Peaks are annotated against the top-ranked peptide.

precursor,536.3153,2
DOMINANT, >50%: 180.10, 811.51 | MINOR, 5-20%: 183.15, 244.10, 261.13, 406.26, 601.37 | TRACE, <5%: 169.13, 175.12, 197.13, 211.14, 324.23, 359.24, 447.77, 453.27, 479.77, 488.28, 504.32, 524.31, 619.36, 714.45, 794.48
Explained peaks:
- y(1)+, 175.12
- int. PI-CO, 183.15
- b(2)-CH4SO+, 197.13
- int. PI, 211.14
- b(2)+, 261.13
- int. PIL, 324.23
- y(3)+, 359.24
- y(7)++, 406.26
- y(8)-CH4SO++, 447.77
- int. PILE, 453.27
- y(8)++, 479.77
- y(4)+, 488.28
- p-CH4SO++, 504.32
- int. PILEA, 524.31
- y(5)+, 601.37
- y(6)+, 714.45
- y(7)-NH3+, 794.48
- y(7)+, 811.51
Proposed sequence: LM[Oxidation]PILEAIR [99%]
Modifications: oxidation on M2
Formula: C48H86N12O13S
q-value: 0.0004
Organism: Danio rerio
Residues whose order the peaks leave open: A7-I8

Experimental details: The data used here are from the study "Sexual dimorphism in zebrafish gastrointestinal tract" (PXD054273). Derived from Danio rerio. The sample: material: gastrointestinal tract. Enzyme: trypsin. How were the spectra acquired? On Q Exactive HF, using HCD.